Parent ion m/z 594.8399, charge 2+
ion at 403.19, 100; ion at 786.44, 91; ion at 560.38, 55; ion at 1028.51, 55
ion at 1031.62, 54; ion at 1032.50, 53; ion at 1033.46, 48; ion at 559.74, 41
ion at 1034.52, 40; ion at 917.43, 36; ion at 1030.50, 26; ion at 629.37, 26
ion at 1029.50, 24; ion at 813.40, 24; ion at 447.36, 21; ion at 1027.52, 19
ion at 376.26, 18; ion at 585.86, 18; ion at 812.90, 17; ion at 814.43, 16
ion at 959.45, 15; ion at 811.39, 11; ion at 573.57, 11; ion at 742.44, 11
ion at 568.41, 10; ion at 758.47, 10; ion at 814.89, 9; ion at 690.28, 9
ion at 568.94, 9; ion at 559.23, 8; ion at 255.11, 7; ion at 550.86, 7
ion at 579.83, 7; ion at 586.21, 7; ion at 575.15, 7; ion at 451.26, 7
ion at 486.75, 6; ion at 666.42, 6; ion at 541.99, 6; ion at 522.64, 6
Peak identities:
255.11: y2-NH3
376.26: b1
403.19: y3
447.36: b2
560.38: b3
585.86: precursor-H2O++
629.37: y5
742.44: y6
758.47: a5
786.44: b5
813.40: y7
814.43: y7 13C
917.43: b6
First choice: [TMTpro]-AALPEMPR
Match probability: 99%
Formula: C46[13C]7H90N12[15N]2O14S; Calculated mass: 1187.6657 Da; Matched intensity: 45%; Bonds covered: 5 of 7; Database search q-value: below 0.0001; Neutral mass: 1187.665 Da

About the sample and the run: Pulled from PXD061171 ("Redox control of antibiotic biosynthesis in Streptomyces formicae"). Source species: Streptomyces formicae. Experimental condition: material: whole-cell biomass; medium: SFM agar; time: 5 days growth. Proteins were cut into peptides with trypsin. Fragment spectra were generated by CID and measured on Orbitrap Eclipse. Fragment masses are of low resolution, good to about 0.5 m/z.